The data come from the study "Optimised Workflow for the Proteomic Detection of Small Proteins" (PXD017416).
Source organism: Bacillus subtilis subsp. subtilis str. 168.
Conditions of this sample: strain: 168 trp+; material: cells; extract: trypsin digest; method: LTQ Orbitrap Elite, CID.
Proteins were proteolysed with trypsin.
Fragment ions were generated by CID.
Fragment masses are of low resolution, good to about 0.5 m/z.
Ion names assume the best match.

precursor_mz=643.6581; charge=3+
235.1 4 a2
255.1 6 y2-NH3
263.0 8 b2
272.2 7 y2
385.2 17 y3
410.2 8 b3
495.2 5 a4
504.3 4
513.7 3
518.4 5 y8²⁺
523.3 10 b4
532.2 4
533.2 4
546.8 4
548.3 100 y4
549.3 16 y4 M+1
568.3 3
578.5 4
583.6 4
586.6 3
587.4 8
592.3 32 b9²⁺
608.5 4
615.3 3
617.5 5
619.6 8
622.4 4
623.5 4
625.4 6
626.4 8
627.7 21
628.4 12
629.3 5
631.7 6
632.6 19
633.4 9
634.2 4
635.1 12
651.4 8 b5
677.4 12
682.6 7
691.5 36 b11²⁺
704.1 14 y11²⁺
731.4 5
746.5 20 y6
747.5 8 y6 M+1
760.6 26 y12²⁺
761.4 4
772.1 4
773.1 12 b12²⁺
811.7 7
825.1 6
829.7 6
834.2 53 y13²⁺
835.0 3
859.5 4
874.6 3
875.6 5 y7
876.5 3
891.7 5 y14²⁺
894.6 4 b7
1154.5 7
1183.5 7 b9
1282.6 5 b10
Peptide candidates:
1. FDFLKDQC[Carbamidomethyl]EVVYLPR: 0.99
Modifications: carbamidomethylation on C8; Backbone bonds with an ion: 12 of 14; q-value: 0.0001; Source protein: Glycerol-3-phosphate cytidylyltransferase (tagD, P27623); Residues: 99-113; Protein's organism: Bacillus subtilis